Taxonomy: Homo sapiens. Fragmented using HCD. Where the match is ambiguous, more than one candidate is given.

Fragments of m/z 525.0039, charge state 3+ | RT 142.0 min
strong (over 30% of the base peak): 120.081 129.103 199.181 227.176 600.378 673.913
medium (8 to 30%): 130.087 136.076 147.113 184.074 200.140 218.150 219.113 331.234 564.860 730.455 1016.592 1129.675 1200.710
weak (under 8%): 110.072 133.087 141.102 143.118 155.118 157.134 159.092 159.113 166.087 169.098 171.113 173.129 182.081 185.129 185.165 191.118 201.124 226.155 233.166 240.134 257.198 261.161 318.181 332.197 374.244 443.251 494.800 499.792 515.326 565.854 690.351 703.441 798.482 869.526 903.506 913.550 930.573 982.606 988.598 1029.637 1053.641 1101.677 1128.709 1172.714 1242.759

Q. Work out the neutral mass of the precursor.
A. In daltons, 1571.990, from (m/z − 1.00728) × 3.

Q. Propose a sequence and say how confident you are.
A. ILFAVVARGTTILAK (prob. 99%)

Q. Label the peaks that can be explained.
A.
147.113  y1
218.150  y2
331.234  y3
703.441  y7
930.573  y9
1029.637  y10
515.326  y10²⁺
1128.709  y11
564.860  y11²⁺
600.378  y12²⁺
673.913  y13²⁺
730.455  y14²⁺
227.176  b2
374.244  b3
1129.675  b11
1242.759  b12
129.103  y1-H2O
130.087  y1-NH3
200.140  y2-H2O
201.124  y2-NH3
913.550  y9-NH3
199.181  a2
1101.677  a11
143.118  int(AV-CO)
157.134  int(LA-CO)
171.113  int(AV)
185.129  int(LA)
191.118  int(FA-CO)
219.113  int(FA)
233.166  int(LF-CO)
261.161  int(LF)
318.181  int(FAV)
332.197  int(LFA)
120.081  F immonium

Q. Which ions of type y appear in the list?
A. y1, y2, y3, y7, y9, y10, y11, y12, y13 and y14.

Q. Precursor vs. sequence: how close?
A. With a calculated m/z of 524.9994, the error comes to +8.6 ppm.

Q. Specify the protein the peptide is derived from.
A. Vesicle-associated membrane protein 7 (VAMP7, P51809), residues 3 to 17.